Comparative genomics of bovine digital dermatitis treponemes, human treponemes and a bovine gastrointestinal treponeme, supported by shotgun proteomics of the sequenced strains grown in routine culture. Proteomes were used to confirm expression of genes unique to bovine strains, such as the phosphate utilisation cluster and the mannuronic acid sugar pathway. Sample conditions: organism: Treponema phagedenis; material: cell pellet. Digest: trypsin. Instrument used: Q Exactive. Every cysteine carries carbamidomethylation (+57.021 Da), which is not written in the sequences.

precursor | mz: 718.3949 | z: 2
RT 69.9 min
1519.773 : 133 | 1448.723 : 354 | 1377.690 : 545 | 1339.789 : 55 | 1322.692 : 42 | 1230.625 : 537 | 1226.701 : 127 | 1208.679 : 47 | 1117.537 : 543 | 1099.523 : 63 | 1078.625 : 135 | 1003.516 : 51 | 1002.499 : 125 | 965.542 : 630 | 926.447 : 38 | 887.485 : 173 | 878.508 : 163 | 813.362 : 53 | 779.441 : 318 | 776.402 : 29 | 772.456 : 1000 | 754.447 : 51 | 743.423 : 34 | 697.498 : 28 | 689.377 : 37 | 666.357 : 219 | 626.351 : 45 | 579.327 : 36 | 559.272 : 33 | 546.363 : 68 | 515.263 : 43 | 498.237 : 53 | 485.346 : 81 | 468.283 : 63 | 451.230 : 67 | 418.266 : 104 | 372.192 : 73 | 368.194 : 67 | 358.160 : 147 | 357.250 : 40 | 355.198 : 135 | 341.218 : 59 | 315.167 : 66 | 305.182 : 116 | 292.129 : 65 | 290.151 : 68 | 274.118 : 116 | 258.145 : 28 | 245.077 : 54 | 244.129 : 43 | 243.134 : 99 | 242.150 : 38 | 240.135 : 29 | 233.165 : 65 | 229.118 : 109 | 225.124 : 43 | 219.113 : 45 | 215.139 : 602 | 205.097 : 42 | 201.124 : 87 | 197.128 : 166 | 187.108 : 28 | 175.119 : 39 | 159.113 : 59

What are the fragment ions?
965.542: y9
779.441: y7
666.357: y6
878.508: y8
358.160: b3
1078.625: y10
274.118: internal-SGF-H2O
229.118: b2
201.124: a2
292.129: internal-SGF
1322.692: y12
175.119: y1
579.327: y5

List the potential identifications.
IDEISVLSSGFIR 99%
Probably mixed in: EIFGSVAAFLDDDPEKIGTK (3+, m/z 718.03): b2 243.134, y3 305.182, y4 418.266, y5 546.363, y7 772.456, y8 887.485, y10 1117.537, y11 1230.625, y12 1377.690, y13 1448.723, y14 1519.773